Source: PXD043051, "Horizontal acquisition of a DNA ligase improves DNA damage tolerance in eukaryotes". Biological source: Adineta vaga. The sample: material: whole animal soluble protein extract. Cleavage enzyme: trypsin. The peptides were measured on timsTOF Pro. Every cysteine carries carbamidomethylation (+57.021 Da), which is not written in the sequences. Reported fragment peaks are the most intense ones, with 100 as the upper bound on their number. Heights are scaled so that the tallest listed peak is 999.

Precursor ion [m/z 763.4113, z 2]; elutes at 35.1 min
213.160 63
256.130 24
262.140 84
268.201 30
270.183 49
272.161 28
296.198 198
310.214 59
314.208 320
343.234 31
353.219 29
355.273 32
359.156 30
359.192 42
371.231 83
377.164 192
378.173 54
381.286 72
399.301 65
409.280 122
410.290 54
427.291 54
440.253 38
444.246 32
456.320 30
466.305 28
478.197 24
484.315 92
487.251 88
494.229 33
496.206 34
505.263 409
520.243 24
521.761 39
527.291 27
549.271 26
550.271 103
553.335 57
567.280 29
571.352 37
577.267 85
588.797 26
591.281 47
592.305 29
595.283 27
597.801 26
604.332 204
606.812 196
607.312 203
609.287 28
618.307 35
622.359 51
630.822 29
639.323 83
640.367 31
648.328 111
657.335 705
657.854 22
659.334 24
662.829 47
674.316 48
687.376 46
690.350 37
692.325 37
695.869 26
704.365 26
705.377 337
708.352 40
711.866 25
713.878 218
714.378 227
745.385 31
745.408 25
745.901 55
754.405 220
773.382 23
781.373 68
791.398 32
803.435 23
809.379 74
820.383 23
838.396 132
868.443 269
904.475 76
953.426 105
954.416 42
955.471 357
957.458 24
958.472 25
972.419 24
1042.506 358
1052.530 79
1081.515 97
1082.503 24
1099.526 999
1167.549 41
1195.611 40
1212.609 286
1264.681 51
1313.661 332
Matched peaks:
* 262.14 = y2 +DK
* 377.16 = y3 +D
* 505.26 = y4 +K
* 604.33 = y5 +V
* 705.38 = y6 +T
* 868.44 = y7 +Y
* 955.47 = y8 +S
* 1042.51 = y9 +S
* 521.76 = y9++
* 1099.53 = y10 +G
* 550.27 = y10++
* 1212.61 = y11 +L
* 606.81 = y11++
* 1313.66 = y12 +T
* 657.34 = y12++
* 713.88 = y13++ +L
* 213.16 = b2 +VL
* 314.21 = b3 +T
* 427.29 = b4 +L
* 484.32 = b5 +G
* 571.35 = b6 +S
* 1264.68 = b12
* 690.35 = b13++ +D
* 359.16 = y3-H2O
* 487.25 = y4-H2O
* 687.38 = y6-H2O
* 1081.52 = y10-H2O
* 1082.50 = y10-NH3
* 597.80 = y11-H2O++
* 648.33 = y12-H2O++
* 296.20 = b3-H2O
* 409.28 = b4-H2O
* 466.31 = b5-H2O
* 553.34 = b6-H2O
* 640.37 = b7-H2O
* 803.44 = b8-H2O
* 904.48 = b9-H2O
* 456.32 = a5
* 754.41 = precursor-H2O++
* 272.16 = internal TLG
* 359.19 = internal TLGS
* 444.25 = internal TVKD
* 607.31 = y11++ isotope
* 714.38 = y13++ isotope
Peptide candidates:
#1 VLTLGSSYTVKDDK, 99%
Modified residues: none
Formula: C67H112N16O24
Monoisotopic mass: 1524.8035 Da
Precursor mass error: +3.0 ppm
Order not fixed by the main ion series: none